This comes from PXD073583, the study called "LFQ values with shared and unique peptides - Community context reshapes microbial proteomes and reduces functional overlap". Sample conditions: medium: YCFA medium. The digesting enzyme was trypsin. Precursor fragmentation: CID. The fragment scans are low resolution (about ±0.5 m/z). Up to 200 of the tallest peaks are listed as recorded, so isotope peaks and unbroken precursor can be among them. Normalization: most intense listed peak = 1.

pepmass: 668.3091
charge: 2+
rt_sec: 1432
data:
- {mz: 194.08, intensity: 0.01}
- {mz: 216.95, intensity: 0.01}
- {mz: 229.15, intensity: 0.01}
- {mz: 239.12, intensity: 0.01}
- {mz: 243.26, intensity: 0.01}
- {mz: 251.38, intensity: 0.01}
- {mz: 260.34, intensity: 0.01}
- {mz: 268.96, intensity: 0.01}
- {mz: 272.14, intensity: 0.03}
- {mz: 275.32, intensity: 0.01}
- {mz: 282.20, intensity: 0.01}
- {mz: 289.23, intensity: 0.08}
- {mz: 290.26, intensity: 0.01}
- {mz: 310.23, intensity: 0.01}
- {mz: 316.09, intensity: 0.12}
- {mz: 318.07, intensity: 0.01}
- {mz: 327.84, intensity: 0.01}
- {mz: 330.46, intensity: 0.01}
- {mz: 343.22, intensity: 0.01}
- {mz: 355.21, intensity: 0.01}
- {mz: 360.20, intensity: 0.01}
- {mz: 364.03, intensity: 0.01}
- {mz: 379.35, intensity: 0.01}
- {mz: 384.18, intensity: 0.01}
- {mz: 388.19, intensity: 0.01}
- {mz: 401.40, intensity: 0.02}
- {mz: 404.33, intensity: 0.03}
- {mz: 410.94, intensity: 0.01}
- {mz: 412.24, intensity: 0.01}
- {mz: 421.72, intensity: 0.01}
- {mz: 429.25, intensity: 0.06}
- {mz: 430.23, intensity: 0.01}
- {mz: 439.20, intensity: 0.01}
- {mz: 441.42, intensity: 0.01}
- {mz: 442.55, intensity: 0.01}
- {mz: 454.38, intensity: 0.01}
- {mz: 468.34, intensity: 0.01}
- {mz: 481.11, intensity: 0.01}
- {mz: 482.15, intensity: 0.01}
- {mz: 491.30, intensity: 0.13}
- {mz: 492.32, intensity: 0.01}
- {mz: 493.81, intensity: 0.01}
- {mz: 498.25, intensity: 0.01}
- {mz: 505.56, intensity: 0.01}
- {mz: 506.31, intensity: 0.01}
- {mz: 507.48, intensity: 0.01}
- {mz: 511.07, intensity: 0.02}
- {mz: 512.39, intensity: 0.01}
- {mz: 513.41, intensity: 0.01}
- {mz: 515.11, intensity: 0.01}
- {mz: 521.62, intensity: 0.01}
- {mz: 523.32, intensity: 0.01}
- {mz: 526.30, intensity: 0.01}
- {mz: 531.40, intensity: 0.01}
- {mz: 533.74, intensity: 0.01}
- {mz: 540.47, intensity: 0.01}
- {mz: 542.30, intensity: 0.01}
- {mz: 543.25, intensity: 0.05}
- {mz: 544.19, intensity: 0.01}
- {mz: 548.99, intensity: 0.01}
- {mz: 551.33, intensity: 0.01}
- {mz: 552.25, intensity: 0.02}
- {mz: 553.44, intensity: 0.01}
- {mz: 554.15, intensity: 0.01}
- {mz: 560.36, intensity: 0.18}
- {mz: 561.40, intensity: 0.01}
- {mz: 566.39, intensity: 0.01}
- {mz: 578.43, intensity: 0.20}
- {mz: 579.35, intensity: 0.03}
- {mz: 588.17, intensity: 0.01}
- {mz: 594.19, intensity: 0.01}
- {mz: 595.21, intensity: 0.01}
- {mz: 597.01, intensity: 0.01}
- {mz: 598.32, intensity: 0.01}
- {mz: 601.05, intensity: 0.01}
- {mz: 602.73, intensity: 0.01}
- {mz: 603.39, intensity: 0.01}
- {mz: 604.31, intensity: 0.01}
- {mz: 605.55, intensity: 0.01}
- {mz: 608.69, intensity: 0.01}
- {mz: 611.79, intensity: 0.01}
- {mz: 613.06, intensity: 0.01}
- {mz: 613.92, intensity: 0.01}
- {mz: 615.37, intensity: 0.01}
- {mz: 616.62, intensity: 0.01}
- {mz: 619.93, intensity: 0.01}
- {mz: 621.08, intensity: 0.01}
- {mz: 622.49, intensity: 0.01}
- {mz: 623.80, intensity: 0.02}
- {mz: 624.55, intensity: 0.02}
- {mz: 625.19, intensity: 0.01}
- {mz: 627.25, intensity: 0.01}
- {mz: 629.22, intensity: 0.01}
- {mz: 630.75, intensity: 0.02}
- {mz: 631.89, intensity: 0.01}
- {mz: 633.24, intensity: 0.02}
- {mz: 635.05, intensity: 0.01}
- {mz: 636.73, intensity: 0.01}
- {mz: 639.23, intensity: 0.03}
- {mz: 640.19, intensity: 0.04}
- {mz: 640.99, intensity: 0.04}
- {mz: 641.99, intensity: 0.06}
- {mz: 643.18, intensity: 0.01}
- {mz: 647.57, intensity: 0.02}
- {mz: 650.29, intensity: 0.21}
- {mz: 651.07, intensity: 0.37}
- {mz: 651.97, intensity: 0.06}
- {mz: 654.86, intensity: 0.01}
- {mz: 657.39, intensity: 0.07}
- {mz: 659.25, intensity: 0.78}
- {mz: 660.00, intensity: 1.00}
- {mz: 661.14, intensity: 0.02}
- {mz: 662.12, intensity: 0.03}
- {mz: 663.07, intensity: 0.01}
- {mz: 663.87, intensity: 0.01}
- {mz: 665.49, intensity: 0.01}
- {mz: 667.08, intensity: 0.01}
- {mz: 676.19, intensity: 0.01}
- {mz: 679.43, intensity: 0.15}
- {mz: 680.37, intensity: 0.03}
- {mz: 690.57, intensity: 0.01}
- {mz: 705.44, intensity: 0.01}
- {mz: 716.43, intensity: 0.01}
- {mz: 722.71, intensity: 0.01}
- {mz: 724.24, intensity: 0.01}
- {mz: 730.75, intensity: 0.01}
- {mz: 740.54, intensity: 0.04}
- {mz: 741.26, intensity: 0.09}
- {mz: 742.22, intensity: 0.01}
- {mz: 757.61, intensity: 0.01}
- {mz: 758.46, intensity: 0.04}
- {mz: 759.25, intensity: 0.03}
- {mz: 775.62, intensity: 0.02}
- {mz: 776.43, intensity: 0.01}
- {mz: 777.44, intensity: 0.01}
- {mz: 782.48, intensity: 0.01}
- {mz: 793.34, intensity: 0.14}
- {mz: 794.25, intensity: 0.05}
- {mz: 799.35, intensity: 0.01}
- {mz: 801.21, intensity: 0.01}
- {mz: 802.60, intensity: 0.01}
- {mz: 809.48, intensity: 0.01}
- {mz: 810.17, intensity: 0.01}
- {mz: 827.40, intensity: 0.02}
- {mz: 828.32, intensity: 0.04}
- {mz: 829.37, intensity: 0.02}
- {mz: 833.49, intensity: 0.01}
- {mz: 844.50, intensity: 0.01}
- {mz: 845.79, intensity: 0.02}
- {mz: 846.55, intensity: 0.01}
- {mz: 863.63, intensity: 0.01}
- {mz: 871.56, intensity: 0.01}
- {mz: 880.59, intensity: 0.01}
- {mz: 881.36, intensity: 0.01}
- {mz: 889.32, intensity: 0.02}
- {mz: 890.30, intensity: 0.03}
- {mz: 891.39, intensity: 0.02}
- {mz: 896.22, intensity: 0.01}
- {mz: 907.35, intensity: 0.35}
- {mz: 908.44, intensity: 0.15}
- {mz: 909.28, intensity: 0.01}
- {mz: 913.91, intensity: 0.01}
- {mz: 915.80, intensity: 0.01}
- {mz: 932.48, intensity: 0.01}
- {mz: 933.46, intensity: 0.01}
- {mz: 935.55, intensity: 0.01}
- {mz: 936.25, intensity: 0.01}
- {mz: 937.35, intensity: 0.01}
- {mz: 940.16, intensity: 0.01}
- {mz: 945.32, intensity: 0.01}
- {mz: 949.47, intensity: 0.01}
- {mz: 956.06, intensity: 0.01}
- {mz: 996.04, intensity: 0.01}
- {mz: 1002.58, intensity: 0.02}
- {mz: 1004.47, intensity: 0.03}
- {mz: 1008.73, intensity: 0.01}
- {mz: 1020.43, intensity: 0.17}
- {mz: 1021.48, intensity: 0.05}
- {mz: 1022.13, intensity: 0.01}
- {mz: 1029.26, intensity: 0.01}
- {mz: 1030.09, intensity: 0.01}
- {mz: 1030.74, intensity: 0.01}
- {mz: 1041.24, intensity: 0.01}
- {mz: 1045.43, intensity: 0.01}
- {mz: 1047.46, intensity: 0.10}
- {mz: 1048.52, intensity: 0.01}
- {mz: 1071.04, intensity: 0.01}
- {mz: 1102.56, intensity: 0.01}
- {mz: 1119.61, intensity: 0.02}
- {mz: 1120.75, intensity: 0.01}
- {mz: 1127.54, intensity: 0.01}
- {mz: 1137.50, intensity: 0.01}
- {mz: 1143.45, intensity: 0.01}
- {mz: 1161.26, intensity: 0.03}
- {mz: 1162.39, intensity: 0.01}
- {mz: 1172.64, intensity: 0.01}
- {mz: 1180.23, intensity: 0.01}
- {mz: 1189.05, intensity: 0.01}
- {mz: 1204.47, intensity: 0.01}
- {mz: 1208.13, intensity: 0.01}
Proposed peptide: TDVLNNTSSDNR [0.99]
Formula: C51H86N18O24
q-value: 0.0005
Protein match: ABC-type glycerol-3-phosphate transport system, substrate-binding protein (SAMN02745229_00289, A0A1M5QET9)
Location: 287-298
Species: Butyrivibrio fibrisolvens
Precursor neutral mass: 1334.604 Da
Fragment matches: 289.23 y2 | 404.33 y3 | 491.30 y4 | 578.43 y5 | 679.43 y6 | 793.34 y7 | 907.35 y8 | 1020.43 y9 | 1119.61 y10 | 316.09 b3 | 429.25 b4 | 543.25 b5 | 657.39 b6 | 758.46 b7 | 1047.46 b10 | 272.14 y2-NH3 | 890.30 y8-NH3 | 639.23 b6-H2O | 640.19 b6-NH3 | 740.54 b7-H2O | 741.26 b7-NH3 | 828.32 b8-NH3 | 401.40 a4 | 560.36 y10^2 or y5-H2O | 659.25 precursor-H2O^2 | 430.23 b4 isotope | 492.32 y4 isotope | 544.19 b5 isotope | 579.35 y5 isotope | 680.37 y6 isotope | 742.22 b7-NH3 isotope | 794.25 y7 isotope | 829.37 b8-NH3 isotope | 891.39 y8-NH3 isotope | 908.44 y8 isotope | 1021.48 y9 isotope | 1048.52 b10 isotope | 1120.75 y10 isotope